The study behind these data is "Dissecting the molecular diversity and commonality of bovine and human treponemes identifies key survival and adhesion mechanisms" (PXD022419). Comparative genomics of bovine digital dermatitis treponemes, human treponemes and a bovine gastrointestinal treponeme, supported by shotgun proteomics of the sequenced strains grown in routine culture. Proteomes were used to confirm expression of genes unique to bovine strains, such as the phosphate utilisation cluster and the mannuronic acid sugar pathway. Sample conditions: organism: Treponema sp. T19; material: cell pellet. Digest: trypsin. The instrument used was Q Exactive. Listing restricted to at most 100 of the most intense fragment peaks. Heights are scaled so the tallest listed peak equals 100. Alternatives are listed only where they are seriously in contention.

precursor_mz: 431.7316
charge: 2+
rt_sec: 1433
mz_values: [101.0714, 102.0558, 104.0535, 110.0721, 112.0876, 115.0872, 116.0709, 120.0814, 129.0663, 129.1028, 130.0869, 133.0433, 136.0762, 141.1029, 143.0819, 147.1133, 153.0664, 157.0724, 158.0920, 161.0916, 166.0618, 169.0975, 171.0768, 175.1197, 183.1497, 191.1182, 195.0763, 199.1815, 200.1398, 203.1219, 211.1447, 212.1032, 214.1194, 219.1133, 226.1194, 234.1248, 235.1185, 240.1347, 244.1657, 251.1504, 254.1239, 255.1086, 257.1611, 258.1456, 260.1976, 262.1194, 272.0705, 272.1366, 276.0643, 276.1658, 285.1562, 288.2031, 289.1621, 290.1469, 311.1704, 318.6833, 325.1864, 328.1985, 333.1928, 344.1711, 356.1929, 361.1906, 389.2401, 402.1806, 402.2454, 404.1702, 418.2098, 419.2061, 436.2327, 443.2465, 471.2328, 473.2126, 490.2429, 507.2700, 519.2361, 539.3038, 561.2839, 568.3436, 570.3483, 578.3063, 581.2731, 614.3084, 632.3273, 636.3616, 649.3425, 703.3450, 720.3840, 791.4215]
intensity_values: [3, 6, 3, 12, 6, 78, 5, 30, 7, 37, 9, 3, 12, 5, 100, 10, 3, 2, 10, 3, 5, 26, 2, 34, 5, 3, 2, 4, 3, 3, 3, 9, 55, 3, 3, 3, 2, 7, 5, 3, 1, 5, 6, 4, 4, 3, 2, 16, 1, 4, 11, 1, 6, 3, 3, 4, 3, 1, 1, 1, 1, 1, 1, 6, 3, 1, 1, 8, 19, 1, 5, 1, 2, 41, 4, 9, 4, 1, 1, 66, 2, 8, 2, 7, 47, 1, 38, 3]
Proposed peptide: AAAAAAFNR
Confidence: 0.99
Modifications: none; Intensity explained: 67%; Observed mass: 861.449 Da
Fragment ions:
175.12  y1
289.16  y2
436.23  y3
507.27  y4
578.31  y5
649.34  y6
720.38  y7
791.42  y8
143.08  b2
214.12  b3
285.16  b4
356.19  b5
158.09  y1-NH3
272.14  y2-NH3
419.21  y3-NH3
490.24  y4-NH3
561.28  y5-NH3
703.35  y7-NH3
115.09  a2
257.16  a4
328.20  a5
191.12  int AF-CO
219.11  int AF
234.12  int FN-CO
262.12  int FN
361.19  int AAAF
112.09  imm R-NH3
120.08  imm F